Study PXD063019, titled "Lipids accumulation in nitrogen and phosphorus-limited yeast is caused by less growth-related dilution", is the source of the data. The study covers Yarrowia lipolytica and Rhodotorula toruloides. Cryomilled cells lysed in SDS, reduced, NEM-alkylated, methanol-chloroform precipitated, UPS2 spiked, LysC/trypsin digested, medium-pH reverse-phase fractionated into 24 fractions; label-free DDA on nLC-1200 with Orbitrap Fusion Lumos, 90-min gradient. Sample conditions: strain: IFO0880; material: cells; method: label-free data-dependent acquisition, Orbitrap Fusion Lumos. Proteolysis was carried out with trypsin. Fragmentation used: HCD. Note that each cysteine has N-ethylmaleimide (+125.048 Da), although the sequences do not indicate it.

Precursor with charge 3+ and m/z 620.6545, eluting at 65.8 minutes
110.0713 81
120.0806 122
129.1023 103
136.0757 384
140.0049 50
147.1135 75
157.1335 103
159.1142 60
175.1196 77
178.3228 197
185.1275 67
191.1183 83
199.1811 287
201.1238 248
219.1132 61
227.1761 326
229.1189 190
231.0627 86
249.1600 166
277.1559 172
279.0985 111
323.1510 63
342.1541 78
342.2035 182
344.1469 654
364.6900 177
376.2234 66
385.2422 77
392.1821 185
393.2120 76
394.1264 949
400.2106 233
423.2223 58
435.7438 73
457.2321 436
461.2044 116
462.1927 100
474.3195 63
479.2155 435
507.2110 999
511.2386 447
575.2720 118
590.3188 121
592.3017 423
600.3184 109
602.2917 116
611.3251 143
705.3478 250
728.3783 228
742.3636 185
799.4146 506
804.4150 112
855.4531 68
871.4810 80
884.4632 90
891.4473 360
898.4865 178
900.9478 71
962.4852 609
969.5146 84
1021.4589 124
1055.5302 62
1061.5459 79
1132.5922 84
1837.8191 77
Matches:
1. KGD[-18.0106]GFLQAVASVDDVTQK [80%]
Measured neutral mass: 1858.942 Da
Assigned peaks:
147.1135 → y_1+
376.2234 → y_3+
590.3188 → y_5+
705.3478 → y_6+
804.4150 → y_7+
891.4473 → y_8+
962.4852 → y_9+
1061.5459 → y_10+
1132.5922 → y_11+
600.3184 → b_6+
728.3783 → b_7+
364.6900 → b_7++
799.4146 → b_8+
400.2106 → b_8++
898.4865 → b_9+
969.5146 → b_10+
129.1023 → y_1-H2O+
120.0806 → immonium F